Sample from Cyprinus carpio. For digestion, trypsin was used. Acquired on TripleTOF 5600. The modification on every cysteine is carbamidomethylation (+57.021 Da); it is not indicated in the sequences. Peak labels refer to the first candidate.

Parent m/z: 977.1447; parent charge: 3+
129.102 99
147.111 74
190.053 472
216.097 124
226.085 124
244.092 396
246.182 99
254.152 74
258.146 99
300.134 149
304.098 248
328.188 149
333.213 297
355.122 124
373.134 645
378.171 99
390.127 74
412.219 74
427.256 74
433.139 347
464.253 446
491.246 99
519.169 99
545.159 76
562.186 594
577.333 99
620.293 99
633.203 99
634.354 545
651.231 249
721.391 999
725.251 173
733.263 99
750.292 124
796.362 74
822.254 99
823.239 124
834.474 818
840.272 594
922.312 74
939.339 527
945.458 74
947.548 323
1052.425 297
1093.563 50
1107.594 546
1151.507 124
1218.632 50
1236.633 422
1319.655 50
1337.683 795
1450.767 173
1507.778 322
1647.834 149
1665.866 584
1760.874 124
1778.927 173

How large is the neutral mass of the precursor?
2928.412 Da, the result of (m/z minus 1.00728) times 3.

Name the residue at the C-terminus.
K (lysine).

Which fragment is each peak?
147.111 y1
246.182 y2
333.213 y3
464.253 y4
577.333 y5
634.354 y6
721.391 y7
834.474 y8
947.548 y9
1107.594 y10
1236.633 y11
1337.683 y12
1450.767 y13
1507.778 y14
1665.866 y16
1778.927 y17
190.053 b1
304.098 b2
433.139 b3
562.186 b4
725.251 b5
840.272 b6
939.339 b7
1052.425 b8
1151.507 b9
129.102 y1-H2O
1218.632 y11-H2O
1319.655 y12-H2O
1647.834 y16-H2O
545.159 b4-NH3
822.254 b6-H2O
823.239 b6-NH3
922.312 b7-NH3
216.097 internal-GTG
226.085 internal-NE-H2O
244.092 internal-NE
258.146 internal-LSG
328.188 internal-DVI
355.122 internal-NEE-H2O
373.134 internal-NEE
427.256 internal-DVIV

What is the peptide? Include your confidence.
(+42.01)-M(+15.99)NEEYDVIVLGTGLTECILSGIMSVK
Assignment confidence: secure, 99%

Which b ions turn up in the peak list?
b1, b2, b3, b4, b5, b6, b7, b8 and b9.

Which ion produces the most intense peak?
m/z 721.391 is y7: the last 7 residues (SGIMSVK), charge 1+.

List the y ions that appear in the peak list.
y1, y2, y3, y4, y5, y6, y7, y8, y9, y10, y11, y12, y13, y14, y16 and y17.

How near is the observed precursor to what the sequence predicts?
Referenced to the computed m/z of 977.1463, the error is -1.6 ppm.